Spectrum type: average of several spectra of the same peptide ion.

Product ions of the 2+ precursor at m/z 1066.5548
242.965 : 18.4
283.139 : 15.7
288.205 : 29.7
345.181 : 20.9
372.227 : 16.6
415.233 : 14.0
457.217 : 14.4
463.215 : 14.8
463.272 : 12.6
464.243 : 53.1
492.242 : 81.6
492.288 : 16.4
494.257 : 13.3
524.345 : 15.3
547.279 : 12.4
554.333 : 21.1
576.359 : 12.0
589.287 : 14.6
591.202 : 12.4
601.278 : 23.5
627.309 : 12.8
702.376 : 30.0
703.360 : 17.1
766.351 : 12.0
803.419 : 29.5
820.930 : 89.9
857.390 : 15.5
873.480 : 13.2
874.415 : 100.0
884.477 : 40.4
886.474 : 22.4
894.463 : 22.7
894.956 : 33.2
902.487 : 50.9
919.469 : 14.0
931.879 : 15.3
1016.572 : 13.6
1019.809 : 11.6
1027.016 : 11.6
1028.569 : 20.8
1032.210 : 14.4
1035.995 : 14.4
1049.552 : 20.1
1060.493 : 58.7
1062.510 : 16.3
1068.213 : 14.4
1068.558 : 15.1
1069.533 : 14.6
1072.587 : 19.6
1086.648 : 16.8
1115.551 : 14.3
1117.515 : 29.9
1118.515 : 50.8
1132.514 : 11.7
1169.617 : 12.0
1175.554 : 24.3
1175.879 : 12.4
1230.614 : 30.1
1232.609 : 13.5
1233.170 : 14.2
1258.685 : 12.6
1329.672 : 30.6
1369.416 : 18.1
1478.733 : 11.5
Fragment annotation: [(288.205, "y(2)"), (874.415, "y(8)"), (1060.493, "y(9)"), (1117.515, "y(10)"), (1230.614, "y(11)"), (1329.672, "y(12)"), (820.930, "y(15)^2+"), (894.463, "y(16)^2+"), (345.181, "b(4)"), (492.242, "b(5)"), (589.287, "b(6)"), (702.376, "b(7)"), (803.419, "b(8)"), (902.487, "b(9)"), (1072.587, "b(11)"), (1258.685, "b(12)"), (857.390, "y(8)-NH3"), (884.477, "b(9)-H2O"), (464.243, "a(5)"), (415.233, "internal GLFP"), (524.345, "internal PLTVL"), (894.956, "y(16)^2+ 13C")]
Putative peptide: SSGLFPLTVLGWPSDTADLR (99%)
Theoretical neutral mass: 2131.0950 Da | Matched intensity: 55% | Backbone bonds with an ion: 10 of 19

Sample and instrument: The sample was obtained from Zea mays. Which fragmentation method? CID.